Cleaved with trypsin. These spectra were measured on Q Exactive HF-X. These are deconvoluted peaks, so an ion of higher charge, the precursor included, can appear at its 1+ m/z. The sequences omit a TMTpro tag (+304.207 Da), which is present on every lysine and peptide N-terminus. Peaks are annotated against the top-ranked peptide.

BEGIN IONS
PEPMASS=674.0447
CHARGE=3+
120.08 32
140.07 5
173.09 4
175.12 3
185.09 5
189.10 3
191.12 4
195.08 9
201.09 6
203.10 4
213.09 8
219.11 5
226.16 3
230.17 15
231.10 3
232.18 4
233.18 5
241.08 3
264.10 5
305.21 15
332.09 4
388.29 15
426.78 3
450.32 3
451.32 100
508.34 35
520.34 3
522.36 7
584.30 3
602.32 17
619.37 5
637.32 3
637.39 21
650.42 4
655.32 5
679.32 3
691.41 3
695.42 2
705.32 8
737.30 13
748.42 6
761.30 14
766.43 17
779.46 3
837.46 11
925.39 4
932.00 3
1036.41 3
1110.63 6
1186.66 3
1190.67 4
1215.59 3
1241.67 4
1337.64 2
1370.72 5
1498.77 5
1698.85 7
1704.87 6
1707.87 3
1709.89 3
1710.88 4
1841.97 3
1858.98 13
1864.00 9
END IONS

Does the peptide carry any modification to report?
No.

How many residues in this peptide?
9 amino acid residues.

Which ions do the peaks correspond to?
451.32 = y1; 305.21 = whole tag; 522.36 = y2; 1110.63 = b4; 1370.72 = b6; 1498.77 = b7; 650.42 = y3; 1241.67 = b5; 226.16 = y1++; 426.78 = b2++; 779.46 = y4

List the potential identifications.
{"KDEEMEQAK": "99%"}

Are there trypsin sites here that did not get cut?
Missed cleavages: 1; C-terminal to K1.

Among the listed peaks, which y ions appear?
y1, y2, y3 and y4.

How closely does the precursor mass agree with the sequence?
Theoretical m/z = 674.0449, thus error = -0.3 ppm.